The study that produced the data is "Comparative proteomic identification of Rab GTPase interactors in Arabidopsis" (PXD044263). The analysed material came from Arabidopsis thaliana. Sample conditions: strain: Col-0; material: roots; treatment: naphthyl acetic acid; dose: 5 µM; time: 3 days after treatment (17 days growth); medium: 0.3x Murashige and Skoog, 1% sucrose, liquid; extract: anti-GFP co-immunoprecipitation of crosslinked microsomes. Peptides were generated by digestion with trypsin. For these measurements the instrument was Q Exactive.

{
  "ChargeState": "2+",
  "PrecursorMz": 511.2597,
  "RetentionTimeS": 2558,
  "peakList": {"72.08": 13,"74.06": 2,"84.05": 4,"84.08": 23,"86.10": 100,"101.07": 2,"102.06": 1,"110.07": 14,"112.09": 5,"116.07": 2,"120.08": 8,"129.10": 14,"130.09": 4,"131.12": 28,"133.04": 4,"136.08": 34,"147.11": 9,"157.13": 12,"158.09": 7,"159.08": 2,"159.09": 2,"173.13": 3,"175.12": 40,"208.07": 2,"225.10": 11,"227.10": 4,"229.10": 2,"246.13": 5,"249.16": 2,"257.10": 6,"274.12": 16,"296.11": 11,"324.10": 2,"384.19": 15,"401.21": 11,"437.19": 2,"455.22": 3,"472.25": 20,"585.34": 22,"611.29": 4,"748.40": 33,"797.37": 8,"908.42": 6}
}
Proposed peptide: LC[Carbamidomethyl]YLAPER [0.99]
Mods: carbamidomethylation on C2
Chemical formula: C45H72N12O13S
Backbone bonds with an ion: 6 of 7
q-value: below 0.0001
Neutral mass: 1020.505 Da
Order not fixed by the main ion series: P6-E7
Fragment annotation:
175.12  y1 +R
401.21  y3 +PE
472.25  y4 +A
585.34  y5 +L
748.40  y6 +Y
908.42  y7 +C[Carbamidomethyl]
274.12  b2 +LC[Carbamidomethyl]
437.19  b3 +Y
158.09  y1-NH3
384.19  y3-NH3
455.22  y4-NH3
246.13  a2
227.10  PE internal
84.05  imm E-H2O
86.10  imm L/I
102.06  imm E
112.09  imm R-NH3
133.04  imm C(cam)
136.08  imm Y